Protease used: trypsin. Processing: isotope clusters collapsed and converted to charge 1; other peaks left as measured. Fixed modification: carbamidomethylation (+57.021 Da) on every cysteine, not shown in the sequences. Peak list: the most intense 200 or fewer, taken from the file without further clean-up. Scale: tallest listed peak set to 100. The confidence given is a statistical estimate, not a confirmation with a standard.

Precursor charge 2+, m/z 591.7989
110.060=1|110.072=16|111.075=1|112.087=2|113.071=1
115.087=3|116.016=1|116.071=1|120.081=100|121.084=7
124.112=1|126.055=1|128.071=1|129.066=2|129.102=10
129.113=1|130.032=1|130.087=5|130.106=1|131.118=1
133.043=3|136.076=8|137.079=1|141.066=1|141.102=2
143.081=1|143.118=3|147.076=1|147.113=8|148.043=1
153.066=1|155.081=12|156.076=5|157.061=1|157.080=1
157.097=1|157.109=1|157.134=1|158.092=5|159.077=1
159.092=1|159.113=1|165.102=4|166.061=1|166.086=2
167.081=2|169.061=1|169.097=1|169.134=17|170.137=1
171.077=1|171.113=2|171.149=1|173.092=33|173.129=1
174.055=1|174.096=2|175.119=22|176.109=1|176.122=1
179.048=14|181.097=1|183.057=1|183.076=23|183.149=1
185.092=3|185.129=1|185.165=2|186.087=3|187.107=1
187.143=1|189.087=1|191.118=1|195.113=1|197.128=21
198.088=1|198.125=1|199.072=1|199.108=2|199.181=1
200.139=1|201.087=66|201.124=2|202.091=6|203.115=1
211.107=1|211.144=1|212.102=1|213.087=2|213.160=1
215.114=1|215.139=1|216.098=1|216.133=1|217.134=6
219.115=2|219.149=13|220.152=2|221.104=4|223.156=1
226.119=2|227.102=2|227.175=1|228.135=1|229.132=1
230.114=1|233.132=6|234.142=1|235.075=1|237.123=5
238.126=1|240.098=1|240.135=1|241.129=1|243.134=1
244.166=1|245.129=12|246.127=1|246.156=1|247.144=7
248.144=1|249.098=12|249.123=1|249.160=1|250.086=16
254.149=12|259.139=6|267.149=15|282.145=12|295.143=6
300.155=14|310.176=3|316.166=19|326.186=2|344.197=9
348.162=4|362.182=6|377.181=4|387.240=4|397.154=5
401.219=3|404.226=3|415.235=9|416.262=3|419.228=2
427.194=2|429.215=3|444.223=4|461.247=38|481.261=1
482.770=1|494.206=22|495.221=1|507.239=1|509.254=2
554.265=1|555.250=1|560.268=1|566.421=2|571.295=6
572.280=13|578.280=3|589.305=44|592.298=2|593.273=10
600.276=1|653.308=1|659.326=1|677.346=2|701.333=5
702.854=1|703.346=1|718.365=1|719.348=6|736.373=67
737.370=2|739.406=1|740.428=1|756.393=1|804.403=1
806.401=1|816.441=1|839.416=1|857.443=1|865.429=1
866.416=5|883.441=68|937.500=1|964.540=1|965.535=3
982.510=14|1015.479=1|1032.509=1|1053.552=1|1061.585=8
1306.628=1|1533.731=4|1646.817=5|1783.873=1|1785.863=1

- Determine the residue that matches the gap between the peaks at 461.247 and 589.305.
  It works out to 128.058, which fits glutamine (Q) (residue mass 128.059).

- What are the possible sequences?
  EAVFFQGQTR
Probability: 99%

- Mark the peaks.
  y1 175.119, y3 404.226, y4 461.247, y5 589.305, y6 736.373, y7 883.441, y8 982.510, y9 1053.552, b2 201.087, b3 300.155, y1-H2O 157.109, y1-NH3 158.092, y2-NH3 259.139, y4-NH3 444.223, y5-H2O 571.295, y5-NH3 572.280, y6-H2O 718.365, y6-NH3 719.348, y7-H2O 865.429, y7-NH3 866.416, b2-H2O 183.076, b3-H2O 282.145, b4-H2O 429.215, a2 173.092, internal AV-CO 143.118, internal AV 171.113, internal QG 186.087, internal QT-H2O 212.102, internal VF-CO 219.149, internal QT 230.114, internal VF 247.144, internal FF-CO 267.149, internal FF 295.143, imm(R-NH3) 112.087, imm(F) 120.081, imm(R) 129.113, imm(F) isotope 121.084, a2 isotope 174.096, y1 isotope 176.122, b2 isotope 202.091, internal VF-CO isotope 220.152, y6 isotope 737.370

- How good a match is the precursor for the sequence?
  By calculation the m/z is 591.7987, which means an error of +0.3 ppm.